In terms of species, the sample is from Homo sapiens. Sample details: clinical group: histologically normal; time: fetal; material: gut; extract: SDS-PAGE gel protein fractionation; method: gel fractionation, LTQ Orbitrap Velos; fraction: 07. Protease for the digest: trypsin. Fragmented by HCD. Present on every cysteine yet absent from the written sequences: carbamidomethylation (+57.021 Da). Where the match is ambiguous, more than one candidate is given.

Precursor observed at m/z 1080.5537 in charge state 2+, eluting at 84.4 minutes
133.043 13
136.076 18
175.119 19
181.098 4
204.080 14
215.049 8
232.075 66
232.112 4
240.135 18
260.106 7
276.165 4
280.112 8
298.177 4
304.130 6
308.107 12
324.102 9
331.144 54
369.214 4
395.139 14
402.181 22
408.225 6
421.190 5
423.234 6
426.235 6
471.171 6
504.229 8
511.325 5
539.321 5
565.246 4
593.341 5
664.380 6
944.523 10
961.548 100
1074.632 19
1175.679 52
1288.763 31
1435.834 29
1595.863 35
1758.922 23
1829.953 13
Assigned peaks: y1 (175.119), y2 (276.165), y3 (423.234), y5 (593.341), y6 (664.380), y9 (961.548), y10 (1074.632), y11 (1175.679), y12 (1288.763), y13 (1435.834), y14 (1595.863), y15 (1758.922), y16 (1829.953), b2 (232.075), b3 (331.144), b4 (402.181), b5 (565.246), y9-NH3 (944.523), a2 (204.080), int CV-CO (232.112), int CV (260.106), int CF-CO (280.112), int IPS (298.177), int CF (308.107), int YC (324.102), int PSLA (369.214), int AYC (395.139), int CFI (421.190), int PSLAG (426.235), int YCF (471.171), int PSLAGI (539.321), Imm-C(cam) (133.043), Imm-Y (136.076)
Putative IDs:
#1 ACVAYCFITIPSLAGIFTR (prob. 0.99)
PTMs: only the fixed ones
Error: +1.0 ppm
Explained intensity: 92%
Protein: VPS35 endosomal protein-sorting factor-like (VPS35L, Q7Z3J2)
Location: 703-721
Protein's organism: Homo sapiens
Measured neutral mass: 2159.093 Da